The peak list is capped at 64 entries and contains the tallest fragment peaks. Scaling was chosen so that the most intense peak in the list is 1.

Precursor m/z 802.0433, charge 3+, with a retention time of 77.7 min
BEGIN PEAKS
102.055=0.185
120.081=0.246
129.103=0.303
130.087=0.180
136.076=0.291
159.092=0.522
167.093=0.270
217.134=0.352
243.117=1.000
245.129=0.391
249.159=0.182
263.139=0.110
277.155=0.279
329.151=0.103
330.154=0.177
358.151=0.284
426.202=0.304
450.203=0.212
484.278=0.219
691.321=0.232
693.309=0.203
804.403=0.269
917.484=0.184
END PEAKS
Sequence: H(cam)YYIGIIETTWNYASDSGEK, 20%; (cam)-HYYIGIIETTWNYASDSGEK, 20%; none of these, 60%
Neutral mass: 2403.108 Da
Fragment ions, taking the likeliest candidate:
imm. E: 102.055
y1-H2O: 129.103
y1-NH3: 130.087
imm. Y: 136.076
imm. W: 159.092
y3++: 167.093
internal YI-CO: 249.159
internal YI: 277.155
a2: 330.154
b2: 358.151
b5: 691.321
y7: 693.309
b6: 804.403
b7: 917.484

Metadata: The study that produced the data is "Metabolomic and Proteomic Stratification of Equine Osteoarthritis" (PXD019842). The biological material was derived from Equus caballus. The sample: material: synovial fluid; extract: ProteoMiner depleted. Proteolysis: trypsin. Instrument of acquisition: Q Exactive.